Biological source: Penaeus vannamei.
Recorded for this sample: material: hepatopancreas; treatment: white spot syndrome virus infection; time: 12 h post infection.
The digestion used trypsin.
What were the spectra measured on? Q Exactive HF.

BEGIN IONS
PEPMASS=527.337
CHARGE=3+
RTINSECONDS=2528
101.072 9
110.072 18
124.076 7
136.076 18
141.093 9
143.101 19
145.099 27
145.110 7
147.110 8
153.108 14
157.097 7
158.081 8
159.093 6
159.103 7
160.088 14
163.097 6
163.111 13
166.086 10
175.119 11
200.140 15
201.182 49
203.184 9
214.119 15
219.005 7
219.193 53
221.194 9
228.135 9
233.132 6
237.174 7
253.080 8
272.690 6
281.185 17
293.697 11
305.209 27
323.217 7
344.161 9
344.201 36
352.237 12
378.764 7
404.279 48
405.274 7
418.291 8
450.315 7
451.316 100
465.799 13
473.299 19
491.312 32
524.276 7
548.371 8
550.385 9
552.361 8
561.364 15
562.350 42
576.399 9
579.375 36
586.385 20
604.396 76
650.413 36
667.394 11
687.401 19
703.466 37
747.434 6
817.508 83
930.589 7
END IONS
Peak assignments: 451.316 = y1, 817.508 = b5, 604.396 = b3, 404.279 = b1, 562.350 = y2-17, 703.466 = b4, 579.375 = y2, 650.413 = y3, 491.312 = b2, 305.209 = cleaved tag, 586.385 = b3-18, 473.299 = b2-18, 214.119 = internal VN, 561.364 = y2-18, 200.140 = internal NL-28, 101.072 = immonium Q, 228.135 = internal NL, 576.399 = a3, 930.589 = b6
Proposed sequence: [+304.2054]-VSLVNLAQK[+304.2054]
Confidence in the match: 0.99
Alternative assignments: none close
PTMs: an iTRAQ 8-plex tag on the N-terminus and an iTRAQ 8-plex tag on K9
Chemical formula: C57[13C]14H126N18[15N]2O19
Calculated monoisotopic mass: 1578.9919 Da
Cleavages seen: 8 of 8
Protein: Vacuolar protein sorting-associated protein 35 (C7M84_002140, A0A423TRP3)
Taxon: Penaeus vannamei
Precursor neutral mass: 1578.989 Da
Specificity: one end was not made by the enzyme
Order taken from the database: none